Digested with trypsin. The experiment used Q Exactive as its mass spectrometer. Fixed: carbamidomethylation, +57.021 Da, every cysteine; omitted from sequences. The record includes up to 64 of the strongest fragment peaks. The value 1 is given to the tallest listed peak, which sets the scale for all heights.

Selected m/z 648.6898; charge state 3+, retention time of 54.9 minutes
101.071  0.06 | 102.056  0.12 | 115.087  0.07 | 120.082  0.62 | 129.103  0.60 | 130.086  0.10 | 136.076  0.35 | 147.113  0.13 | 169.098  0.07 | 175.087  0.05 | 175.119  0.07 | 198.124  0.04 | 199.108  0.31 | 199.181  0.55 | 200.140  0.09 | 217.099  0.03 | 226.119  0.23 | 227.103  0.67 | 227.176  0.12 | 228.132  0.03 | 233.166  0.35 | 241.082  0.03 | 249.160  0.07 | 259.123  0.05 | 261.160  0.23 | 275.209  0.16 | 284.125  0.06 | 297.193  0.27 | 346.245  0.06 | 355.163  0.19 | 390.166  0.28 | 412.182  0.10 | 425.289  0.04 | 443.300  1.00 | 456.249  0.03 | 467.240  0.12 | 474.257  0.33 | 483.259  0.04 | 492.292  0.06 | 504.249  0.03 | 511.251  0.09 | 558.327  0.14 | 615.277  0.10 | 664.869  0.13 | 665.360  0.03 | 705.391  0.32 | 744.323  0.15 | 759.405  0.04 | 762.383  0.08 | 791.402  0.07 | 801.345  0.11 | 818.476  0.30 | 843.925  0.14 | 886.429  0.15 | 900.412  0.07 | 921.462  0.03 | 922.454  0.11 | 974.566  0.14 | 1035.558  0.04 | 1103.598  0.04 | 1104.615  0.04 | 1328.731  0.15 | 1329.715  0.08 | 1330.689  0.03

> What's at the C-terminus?
Lysine [K].

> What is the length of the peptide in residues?
Peptide length = 17 residues.

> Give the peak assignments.
y1 +K at 147.113, y2 +K at 275.209, y3 +A at 346.245, y4 +P at 443.300, y5 +D at 558.327, y6 +F at 705.391, y7 +L at 818.476, y9 +GV at 974.566, y10 +E at 1103.598, y12 +PQ at 1328.731, y12++ at 664.869, b2 +IL at 227.176, y1-H2O at 129.103, y1-NH3 at 130.086, y4-H2O at 425.289, a2 at 199.181, internal-PA at 169.098, internal-PQ-CO at 198.124, internal-PE-CO at 199.108, internal-AK at 200.140, internal-PQ at 226.119, internal-PE at 227.103, internal-LF-CO at 233.166, internal-LF at 261.160, internal-DPA at 284.125, internal-PAK at 297.193, internal-PQE at 355.163, internal-PEY at 390.166, internal-PQEG at 412.182, internal-PQEGV at 511.251, internal-PEYPQ at 615.277, internal-PEYPQE at 744.323, imm. Q at 101.071, imm. E at 102.056, imm. F at 120.082, imm. Y at 136.076

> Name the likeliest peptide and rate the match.
* ILPEYPQEGVLFDPAKK: almost certain